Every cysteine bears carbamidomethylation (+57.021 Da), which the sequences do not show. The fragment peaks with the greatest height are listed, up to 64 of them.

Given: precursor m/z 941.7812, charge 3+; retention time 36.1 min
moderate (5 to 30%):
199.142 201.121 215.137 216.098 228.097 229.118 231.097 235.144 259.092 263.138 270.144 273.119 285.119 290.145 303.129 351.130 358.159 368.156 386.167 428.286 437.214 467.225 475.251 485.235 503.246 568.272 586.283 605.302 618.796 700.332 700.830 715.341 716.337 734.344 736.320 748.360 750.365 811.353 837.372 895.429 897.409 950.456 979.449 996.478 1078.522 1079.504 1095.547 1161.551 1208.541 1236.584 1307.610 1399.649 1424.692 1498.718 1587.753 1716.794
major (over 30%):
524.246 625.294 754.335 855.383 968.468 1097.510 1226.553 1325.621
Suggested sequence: SAGSTVTFNNKEYVVEELTETSFDR [99%]
Elemental formula: C122H187N31O46 | Calculated mass: 2822.3246 Da | Precursor mass error: -1.0 ppm | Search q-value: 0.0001 | Precursor neutral mass: 2822.322 Da | Residues the ladder does not order: S1-G3, T5-V6, T7-N10, D24-R25
Peak labels: int. VV at 199.142 | int. TV at 201.121 | int. LT at 215.137 | b3+ at 216.098 | int. VE at 229.118 | int. TE at 231.097 | int. YV-CO at 235.144 | int. EE at 259.092 | int. YV at 263.138 | y2-NH3+ at 273.119 | b4-H2O+ at 285.119 | y2+ at 290.145 | b4+ at 303.129 | int. VEE at 358.159 | b5-H2O+ at 386.167 | y3+ at 437.214 | a6+ at 475.251 | b6-H2O+ at 485.235 | b6+ at 503.246 | y4+ at 524.246 | b7-H2O+ at 586.283 | b12++ at 618.796 | y5+ at 625.294 | b13++ at 700.332 | b13++ iso1 at 700.830 | y6-H2O+ at 736.320 | y6+ at 754.335 | y7-H2O+ at 837.372 | y7+ at 855.383 | y8-H2O+ at 950.456 | y8+ at 968.468 | b10+ at 979.449 | y9-H2O+ at 1079.504 | y9+ at 1097.510 | y10-H2O+ at 1208.541 | y10+ at 1226.553 | b12+ at 1236.584 | y11-H2O+ at 1307.610 | y11+ at 1325.621 | b13+ at 1399.649 | y12+ at 1424.692 | b14+ at 1498.718 | y13+ at 1587.753 | y14+ at 1716.794

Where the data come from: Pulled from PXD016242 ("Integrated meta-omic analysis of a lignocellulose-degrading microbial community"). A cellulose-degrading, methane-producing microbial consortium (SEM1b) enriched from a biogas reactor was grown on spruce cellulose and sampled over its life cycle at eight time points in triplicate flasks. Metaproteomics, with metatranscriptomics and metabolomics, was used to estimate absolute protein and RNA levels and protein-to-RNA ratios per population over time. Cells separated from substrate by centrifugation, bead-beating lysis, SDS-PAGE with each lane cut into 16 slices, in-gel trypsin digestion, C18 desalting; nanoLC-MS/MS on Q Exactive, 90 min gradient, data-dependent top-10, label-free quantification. Recorded for this sample: organism: SEM1b microbial consortium (Ruminiclostridium thermocellum, Coprothermobacter proteolyticus, Methanothermobacter thermautotrophicus and others); material: cells from culture; medium: spruce cellulose medium; time: 13 h. Protein cleavage by trypsin. Run on Q Exactive, fragmented with HCD.